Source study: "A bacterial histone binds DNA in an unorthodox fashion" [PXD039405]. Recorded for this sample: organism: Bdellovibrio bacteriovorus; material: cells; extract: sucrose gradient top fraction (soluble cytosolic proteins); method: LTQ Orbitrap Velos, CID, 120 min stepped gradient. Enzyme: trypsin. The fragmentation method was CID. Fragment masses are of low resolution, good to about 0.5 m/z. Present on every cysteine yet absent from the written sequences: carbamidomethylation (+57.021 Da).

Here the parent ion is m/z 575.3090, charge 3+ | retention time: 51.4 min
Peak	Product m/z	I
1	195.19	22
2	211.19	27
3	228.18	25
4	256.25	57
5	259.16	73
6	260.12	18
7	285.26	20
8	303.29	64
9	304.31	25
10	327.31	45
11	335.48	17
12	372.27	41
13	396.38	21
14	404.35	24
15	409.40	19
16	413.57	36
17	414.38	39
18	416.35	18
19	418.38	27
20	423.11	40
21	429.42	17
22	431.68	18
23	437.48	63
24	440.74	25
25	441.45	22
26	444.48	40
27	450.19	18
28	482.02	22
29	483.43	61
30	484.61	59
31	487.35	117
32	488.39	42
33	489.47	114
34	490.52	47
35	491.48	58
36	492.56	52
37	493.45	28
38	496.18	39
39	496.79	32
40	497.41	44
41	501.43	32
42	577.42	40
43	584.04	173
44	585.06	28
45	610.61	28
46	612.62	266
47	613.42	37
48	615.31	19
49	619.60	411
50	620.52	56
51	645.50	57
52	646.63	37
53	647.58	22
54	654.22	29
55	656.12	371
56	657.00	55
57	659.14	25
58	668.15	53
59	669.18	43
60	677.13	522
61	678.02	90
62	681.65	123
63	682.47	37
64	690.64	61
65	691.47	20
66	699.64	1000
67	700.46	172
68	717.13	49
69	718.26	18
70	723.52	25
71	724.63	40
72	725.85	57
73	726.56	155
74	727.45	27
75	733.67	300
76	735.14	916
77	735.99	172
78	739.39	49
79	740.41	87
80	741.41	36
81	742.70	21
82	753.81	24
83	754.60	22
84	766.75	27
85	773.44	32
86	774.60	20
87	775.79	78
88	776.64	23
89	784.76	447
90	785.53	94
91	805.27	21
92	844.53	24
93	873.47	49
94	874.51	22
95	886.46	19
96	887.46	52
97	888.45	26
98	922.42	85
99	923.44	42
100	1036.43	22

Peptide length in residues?
19 residues.

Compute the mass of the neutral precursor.
1722.905 Da, calculated as (m/z − 1.00728) × 3.

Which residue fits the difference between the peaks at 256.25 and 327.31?
Observed 71.06, residue mass 71.04, matched to alanine (A).

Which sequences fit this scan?
GVVASSAGNHAQGVALSAK
Match probability: 99%

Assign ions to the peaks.
228.18: a3
256.25: b3
327.31: b4
418.38: y4
489.47: y5
490.52: y5 13C
612.62: y13^2+
656.12: y14^2+
699.64: y15^2+
735.14: y16^2+
773.44: y8
774.60: y8 13C
784.76: y17^2+
844.53: y9

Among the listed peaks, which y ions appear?
y4, y5, y8, y9, y13, y14, y15, y16 and y17.